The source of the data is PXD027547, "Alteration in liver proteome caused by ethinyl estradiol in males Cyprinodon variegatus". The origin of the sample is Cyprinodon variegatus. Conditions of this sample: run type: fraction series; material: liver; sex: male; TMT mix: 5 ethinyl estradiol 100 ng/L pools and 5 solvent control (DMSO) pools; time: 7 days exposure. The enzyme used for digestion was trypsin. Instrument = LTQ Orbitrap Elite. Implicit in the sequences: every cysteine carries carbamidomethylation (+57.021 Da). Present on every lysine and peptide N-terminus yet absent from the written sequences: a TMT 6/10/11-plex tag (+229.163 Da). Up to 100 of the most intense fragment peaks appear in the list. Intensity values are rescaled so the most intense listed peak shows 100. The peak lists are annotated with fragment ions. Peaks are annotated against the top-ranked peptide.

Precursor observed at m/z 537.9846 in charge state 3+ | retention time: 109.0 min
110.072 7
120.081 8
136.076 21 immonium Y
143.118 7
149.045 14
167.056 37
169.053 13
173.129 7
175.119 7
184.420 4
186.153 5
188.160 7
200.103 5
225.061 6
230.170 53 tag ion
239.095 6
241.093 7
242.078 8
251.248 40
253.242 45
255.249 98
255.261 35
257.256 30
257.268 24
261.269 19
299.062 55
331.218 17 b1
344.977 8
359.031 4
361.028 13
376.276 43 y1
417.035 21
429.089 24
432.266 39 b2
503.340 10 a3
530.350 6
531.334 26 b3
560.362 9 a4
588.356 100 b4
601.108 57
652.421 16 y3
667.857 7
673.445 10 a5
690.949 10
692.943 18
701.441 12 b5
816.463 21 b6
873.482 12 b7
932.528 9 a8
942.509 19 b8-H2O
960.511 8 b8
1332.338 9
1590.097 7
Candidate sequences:
* TTVGIDGSLYK [confident]
Modified residues: only the fixed ones | Formula: C67[13C]8H124N14[15N]2O22 | Mass error: +2.1 ppm